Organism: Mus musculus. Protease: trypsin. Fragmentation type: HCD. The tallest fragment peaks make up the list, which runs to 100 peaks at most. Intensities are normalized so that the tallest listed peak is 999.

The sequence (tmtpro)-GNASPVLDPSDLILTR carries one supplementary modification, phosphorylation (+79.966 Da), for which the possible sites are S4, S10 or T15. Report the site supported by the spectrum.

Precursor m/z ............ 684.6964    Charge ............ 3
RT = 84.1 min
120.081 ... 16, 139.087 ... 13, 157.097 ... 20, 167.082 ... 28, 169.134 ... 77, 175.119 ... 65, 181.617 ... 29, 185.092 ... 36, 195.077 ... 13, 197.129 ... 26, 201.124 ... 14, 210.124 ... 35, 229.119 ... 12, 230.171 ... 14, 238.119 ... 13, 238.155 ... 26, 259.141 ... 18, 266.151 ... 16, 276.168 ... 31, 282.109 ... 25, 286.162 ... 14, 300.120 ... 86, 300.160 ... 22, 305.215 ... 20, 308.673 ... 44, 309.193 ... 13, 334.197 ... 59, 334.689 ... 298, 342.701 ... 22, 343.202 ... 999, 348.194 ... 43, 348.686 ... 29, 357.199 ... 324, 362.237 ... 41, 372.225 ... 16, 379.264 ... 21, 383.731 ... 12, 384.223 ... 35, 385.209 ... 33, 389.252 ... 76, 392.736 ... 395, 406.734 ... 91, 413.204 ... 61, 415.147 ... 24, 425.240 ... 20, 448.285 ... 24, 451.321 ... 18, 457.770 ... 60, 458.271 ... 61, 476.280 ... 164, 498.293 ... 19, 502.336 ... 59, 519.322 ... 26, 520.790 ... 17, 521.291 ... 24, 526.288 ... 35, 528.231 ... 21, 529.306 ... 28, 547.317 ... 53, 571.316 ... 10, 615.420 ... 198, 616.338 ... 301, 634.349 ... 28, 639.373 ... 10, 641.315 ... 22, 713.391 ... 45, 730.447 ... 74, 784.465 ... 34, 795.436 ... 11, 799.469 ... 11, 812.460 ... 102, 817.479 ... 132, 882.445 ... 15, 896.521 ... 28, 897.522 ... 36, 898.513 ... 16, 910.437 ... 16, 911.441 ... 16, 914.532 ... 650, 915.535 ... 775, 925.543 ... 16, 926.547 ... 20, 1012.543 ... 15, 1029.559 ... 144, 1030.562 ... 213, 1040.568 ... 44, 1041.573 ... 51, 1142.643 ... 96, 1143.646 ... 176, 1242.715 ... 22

So it is S4: (tmtpro)-GNAS(ph)PVLDPSDLILTR. ion(s): y_7 at 817.479, y_8 at 914.532 and y_9 at 1029.559 | fits: S4 | does not fit: S10. Putting the modification on S4 matches y_5 at 615.420, y_8 at 914.532 and y_9 at 1029.559; putting it on T15 does not.

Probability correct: 99%
Matched peaks:
- y_1, 175.119
- y_2-NH3, 259.141
- y_2, 276.168
- internal-DPS-H2O, 282.109
- internal-DPS, 300.120
- intact tag, 305.215
- b_1, 362.237
- y_3-NH3, 372.225
- y_3, 389.252
- internal-LDPS, 413.204
- internal-DPSD, 415.147
- internal-PVLD, 425.240
- a_2, 448.285
- y_8++, 457.770
- b_2-H2O, 458.271
- b_2, 476.280
- y_4, 502.336
- a_3, 519.322
- internal-PSDLI, 526.288
- b_3-H2O, 529.306
- b_3, 547.317
- y_5, 615.420
- b_4-H3PO4, 616.338
- internal-PSDLIL, 639.373
- b_5-H3PO4, 713.391
- y_6, 730.447
- y_7-H2O, 799.469
- b_6-H3PO4, 812.460
- y_7, 817.479
- a_6, 882.445
- y_8-H2O, 896.521
- b_6, 910.437
- b_6 M+1, 911.441
- y_8, 914.532
- b_7-H3PO4, 925.543
- y_9, 1029.559
- b_8-H3PO4, 1040.568
- b_8-H3PO4 M+1, 1041.573
- y_10, 1142.643